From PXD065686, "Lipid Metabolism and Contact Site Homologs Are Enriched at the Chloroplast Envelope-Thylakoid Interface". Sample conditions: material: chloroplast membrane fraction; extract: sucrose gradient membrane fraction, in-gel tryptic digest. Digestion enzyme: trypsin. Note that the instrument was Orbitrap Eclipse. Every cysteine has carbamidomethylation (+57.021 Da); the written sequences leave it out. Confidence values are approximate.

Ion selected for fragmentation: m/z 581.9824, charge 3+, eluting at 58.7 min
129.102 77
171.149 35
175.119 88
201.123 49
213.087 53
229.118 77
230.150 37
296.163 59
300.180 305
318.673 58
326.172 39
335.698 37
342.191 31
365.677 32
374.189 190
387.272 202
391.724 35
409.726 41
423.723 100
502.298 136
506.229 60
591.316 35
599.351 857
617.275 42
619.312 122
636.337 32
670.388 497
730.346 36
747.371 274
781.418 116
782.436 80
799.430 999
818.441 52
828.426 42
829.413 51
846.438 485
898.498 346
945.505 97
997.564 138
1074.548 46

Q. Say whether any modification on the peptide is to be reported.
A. Yes, it bears oxidation on M4.

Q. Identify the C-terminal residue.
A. Arginine, R.

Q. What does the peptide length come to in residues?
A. Number of residues: 15.

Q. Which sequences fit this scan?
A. TKEM[Oxidation]IQVVEAPDIVR (near certain)

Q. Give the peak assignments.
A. {"799.430": "y7", "599.351": "y5", "670.388": "y6", "846.438": "b7", "898.498": "y8", "300.180": "y5(2+)", "747.371": "b6", "387.272": "y3", "374.189": "b6(2+)", "997.564": "y9", "502.298": "y4", "619.312": "b5", "781.418": "y7-18", "423.723": "b7(2+)", "945.505": "b8", "175.119": "y1", "782.436": "b7-64", "229.118": "VE internal", "506.229": "b4", "213.087": "PD internal", "818.441": "a7", "829.413": "b7-17", "201.123": "VE-28 internal", "1074.548": "b9", "828.426": "b7-18", "326.172": "PDI internal", "335.698": "y6(2+)", "230.150": "b2", "730.346": "b6-17", "591.316": "a5", "365.677": "b6-17(2+)"}

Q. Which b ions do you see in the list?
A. b2, b4, b5, b6, b7, b8 and b9.